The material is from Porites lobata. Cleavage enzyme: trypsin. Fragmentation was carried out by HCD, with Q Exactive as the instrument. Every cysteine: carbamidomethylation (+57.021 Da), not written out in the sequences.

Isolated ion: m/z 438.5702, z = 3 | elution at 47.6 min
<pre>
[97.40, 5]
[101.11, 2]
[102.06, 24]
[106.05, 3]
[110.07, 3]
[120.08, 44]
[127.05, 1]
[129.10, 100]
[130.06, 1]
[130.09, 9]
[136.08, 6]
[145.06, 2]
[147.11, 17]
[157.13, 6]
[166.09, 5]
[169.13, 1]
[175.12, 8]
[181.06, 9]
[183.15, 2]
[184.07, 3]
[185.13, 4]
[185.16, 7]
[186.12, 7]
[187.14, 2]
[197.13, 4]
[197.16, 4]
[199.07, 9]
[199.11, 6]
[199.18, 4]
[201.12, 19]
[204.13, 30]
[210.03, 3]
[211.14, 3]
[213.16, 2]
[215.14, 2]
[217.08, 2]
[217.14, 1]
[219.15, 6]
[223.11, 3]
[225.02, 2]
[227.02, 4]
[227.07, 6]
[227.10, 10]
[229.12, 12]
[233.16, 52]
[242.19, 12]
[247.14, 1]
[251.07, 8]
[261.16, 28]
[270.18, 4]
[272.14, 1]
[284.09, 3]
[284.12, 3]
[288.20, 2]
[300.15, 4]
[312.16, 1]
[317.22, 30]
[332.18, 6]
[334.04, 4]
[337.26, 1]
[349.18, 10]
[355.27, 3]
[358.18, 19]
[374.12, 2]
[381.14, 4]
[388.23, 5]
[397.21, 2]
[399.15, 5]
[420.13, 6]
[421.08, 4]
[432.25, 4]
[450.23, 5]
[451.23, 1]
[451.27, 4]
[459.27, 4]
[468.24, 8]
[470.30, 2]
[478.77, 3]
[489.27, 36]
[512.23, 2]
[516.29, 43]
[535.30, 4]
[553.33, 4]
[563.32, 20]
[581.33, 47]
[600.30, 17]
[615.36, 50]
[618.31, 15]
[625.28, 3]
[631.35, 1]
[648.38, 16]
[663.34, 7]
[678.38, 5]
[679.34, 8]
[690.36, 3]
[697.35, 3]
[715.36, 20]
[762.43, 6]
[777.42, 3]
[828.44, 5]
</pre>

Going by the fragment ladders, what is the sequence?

Since the precursor at m/z 438.5702 has charge 3+, its neutral mass is 1312.689 Da.

From the C-terminus, the y series, with water plus one proton (19.018) as its origin:
y1 147.11: +128.09 = K
y2 204.13: +57.02 = G
y3 317.22: +113.09 = L/I
y4 432.25: +115.03 = D
y5 489.27: +57.02 = G
y6 618.31: +129.04 = E
y7 715.36: +97.05 = P
y8 828.44: +113.08 = L/I
From the final y ion to the full peptide (MH+): 485.26 = a gap that this step does not resolve

From these steps alone: <485.26>LPEGDLGK. L stands for leucine or isoleucine, which have the same mass.

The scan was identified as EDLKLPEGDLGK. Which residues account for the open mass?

Gap 485.26 -> EDLK (485.249)
Peptide mass: 1312.687 Da (calculated).

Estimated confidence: 99%
Fragment matches:
101.11 immonium K
102.06 a1
129.10 y1-H2O
130.09 y1-NH3
147.11 y1
186.12 y2-H2O
204.13 y2
217.08 a2
227.07 b2-H2O
284.12 PEG internal
317.22 y3
349.18 y7-H2O++
355.27 LKL internal
358.18 y7++
397.21 LPEG internal
399.15 PEGD internal
432.25 y4
468.24 b4-H2O
470.30 DLKL internal
478.77 y9++
489.27 y5
512.23 PEGDL internal
581.33 b5-H2O
600.30 y6-H2O
618.31 y6
678.38 b6-H2O
697.35 y7-H2O
715.36 y7
828.44 y8